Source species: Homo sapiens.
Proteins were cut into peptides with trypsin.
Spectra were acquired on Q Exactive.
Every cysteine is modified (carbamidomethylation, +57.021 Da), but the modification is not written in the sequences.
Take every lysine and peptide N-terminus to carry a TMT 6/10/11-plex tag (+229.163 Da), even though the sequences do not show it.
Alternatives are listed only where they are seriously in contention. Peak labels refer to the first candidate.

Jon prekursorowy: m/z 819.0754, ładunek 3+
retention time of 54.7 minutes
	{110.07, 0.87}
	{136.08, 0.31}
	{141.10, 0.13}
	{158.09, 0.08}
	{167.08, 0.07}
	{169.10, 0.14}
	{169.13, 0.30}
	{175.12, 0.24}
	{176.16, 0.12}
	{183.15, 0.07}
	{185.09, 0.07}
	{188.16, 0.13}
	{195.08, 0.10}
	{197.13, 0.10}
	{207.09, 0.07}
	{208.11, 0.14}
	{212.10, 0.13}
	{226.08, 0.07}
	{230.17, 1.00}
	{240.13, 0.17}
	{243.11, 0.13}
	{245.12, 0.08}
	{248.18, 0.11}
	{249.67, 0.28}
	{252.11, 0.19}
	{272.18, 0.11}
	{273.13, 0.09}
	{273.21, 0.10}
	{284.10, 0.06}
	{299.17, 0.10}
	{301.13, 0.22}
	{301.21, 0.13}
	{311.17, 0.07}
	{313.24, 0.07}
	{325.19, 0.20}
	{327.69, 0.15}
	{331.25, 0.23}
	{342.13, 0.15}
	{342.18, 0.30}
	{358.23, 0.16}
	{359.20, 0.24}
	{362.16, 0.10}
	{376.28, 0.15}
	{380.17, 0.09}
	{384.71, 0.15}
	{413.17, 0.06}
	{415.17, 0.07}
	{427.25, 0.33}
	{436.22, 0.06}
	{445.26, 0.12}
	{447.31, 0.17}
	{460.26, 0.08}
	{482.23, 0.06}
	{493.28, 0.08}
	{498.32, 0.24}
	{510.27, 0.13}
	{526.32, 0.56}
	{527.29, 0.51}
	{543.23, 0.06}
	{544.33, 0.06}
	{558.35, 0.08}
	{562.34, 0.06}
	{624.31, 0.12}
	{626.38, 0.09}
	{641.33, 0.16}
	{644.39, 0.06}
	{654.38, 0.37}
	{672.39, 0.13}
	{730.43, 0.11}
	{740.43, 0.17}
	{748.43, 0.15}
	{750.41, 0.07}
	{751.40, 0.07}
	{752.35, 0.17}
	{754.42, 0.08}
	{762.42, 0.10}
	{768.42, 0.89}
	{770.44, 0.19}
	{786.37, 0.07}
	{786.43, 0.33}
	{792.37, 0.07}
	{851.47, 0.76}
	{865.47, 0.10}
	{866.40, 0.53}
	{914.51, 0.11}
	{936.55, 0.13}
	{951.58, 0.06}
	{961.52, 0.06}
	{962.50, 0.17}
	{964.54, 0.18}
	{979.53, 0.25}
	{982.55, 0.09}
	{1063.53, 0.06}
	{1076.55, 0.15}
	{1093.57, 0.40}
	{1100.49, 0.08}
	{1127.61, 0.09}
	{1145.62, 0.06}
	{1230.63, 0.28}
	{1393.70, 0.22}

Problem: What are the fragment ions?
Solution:
175.12  y1
359.20  y3
527.29  y5
641.33  y6
754.42  y7
851.47  y8
979.53  y9
1093.57  y10
1230.63  y11
1393.70  y12
301.21  b1
358.23  b2
752.35  b5
866.40  b6
158.09  y1-NH3
245.12  y2-NH3
342.18  y3-NH3
510.27  y5-NH3
624.31  y6-NH3
961.52  y9-H2O
962.50  y9-NH3
1076.55  y10-NH3
427.25  b3-H3PO4
526.32  b4-H3PO4
654.38  b5-H3PO4
768.42  b6-H3PO4
865.47  b7-H3PO4
964.54  b8-H3PO4
1127.61  b9-H3PO4
273.21  a1
141.10  internal-PA-CO
167.08  internal-PS-H2O
169.10  internal-PA
169.13  internal-PV-CO
185.09  internal-PS
197.13  internal-PV
212.10  internal-NP
243.11  internal-QN
252.11  internal-HN
273.13  internal-YH-CO
301.13  internal-YH
311.17  internal-NPV
325.19  internal-PLN
380.17  internal-HNQ
415.17  internal-YHN
493.28  internal-PLNPA
543.23  internal-YHNQ
110.07  H immonium
136.08  Y immonium
230.17  tag ion

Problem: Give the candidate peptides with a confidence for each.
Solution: AGS(+79.97)VQNPVYHNQPLNPAPSR [firm]